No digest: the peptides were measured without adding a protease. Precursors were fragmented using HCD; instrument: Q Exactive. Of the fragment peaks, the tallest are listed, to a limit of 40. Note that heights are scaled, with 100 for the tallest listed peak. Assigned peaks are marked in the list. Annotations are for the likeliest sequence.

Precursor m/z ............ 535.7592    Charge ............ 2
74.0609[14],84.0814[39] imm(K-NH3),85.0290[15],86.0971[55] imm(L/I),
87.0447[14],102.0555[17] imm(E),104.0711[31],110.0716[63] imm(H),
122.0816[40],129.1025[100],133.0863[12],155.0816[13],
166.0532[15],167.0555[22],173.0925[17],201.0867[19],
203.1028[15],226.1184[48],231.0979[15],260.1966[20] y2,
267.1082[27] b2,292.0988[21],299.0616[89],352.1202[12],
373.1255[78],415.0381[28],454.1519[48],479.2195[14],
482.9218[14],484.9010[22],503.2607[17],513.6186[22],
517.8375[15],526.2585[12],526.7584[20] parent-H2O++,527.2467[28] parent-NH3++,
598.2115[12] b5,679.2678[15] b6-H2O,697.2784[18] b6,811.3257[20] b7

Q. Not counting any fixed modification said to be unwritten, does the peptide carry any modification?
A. No reportable modification.

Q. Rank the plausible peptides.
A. HEDESVNKL
Assignment confidence: 0.99